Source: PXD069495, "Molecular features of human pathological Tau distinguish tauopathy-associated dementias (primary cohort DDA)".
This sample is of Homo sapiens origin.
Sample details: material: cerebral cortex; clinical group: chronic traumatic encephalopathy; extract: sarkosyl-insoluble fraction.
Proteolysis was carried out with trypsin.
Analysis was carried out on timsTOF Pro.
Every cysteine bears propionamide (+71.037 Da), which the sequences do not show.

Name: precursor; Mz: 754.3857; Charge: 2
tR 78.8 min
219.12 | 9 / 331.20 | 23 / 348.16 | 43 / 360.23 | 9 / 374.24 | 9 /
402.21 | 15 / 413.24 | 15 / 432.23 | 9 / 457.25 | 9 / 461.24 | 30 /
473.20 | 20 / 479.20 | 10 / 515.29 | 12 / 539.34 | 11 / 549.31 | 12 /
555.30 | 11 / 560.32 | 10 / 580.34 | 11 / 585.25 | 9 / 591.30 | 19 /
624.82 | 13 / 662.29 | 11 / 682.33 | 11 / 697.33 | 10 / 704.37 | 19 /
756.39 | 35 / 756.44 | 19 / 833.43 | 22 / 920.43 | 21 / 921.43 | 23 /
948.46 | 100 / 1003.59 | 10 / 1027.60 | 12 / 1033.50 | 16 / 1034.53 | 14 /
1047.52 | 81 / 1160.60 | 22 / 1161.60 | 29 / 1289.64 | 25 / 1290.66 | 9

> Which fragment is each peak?
ion	m/z
y5	591.30
y6 +L	704.37
y7 +E	833.43
y8 +D	948.46
y9 +V	1047.52
y10 +L	1160.60
y11 +E	1289.64
b2 +FA	219.12
b3 +E	348.16
b4 +L	461.24
b5 +V	560.32
y10 13C	1161.60

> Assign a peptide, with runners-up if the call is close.
1) FAELVDELDLTDK - 99%